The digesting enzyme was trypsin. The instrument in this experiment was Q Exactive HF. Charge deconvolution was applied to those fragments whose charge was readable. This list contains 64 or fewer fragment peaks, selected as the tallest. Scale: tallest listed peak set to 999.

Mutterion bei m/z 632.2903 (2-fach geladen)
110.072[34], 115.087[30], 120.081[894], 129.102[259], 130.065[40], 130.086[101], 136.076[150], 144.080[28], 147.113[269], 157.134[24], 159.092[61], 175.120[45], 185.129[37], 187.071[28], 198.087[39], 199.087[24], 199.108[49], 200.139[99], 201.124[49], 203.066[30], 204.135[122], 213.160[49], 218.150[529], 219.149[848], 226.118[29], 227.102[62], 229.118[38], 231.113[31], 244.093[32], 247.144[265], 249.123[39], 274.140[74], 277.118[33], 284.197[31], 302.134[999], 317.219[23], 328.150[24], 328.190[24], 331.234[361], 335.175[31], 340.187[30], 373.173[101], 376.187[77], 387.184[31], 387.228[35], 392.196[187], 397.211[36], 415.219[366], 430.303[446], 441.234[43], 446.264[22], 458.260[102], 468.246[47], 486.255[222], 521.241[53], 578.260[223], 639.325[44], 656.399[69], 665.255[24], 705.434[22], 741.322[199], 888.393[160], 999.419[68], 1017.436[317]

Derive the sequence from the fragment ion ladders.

The neutral mass calculated from the precursor m/z 632.2903 and charge 2+ is 1262.566 Da.

Reading from the C-terminal end, the y series starts at water plus a proton (19.018):
y1 147.113: +128.095 = K
y2 204.135: +57.022 = G
y3 335.175: +131.040 = M
y4 392.196: +57.021 = G
y5 521.241: +129.045 = E
y6 578.260: +57.019 = G
y7 741.322: +163.062 = Y
y8 888.393: +147.071 = F
y9 1017.436: +129.043 = E
From the last y ion up to MH+: 246.14 = maybe F + V; order not shown

b series, N-terminal end first, starting from the mass of a proton (1.007):
b2 247.144: +246.137 = maybe F + V; order not shown
b3 376.187: +129.043 = E

Putting the steps together: [246.137 Da]EFYGEGMGK. This is not a full sequence.

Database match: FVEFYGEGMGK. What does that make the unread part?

The gap of 246.137 is FV, calculated 246.137.
Whole peptide: calculated 1262.564 Da, measured 1262.566.

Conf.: almost certain
Fragment matches:
120.08 imm(F)
129.10 y1-H2O
130.09 y1-NH3
136.08 imm(Y)
147.11 y1
187.07 GE internal
201.12 VE-CO internal
204.14 y2
219.15 a2
229.12 VE internal
244.09 GEG internal
247.14 b2
249.12 EF-CO internal
277.12 EF internal
335.18 y3
376.19 b3
392.20 y4
521.24 y5
578.26 y6
741.32 y7
888.39 y8
999.42 y9-H2O
1017.44 y9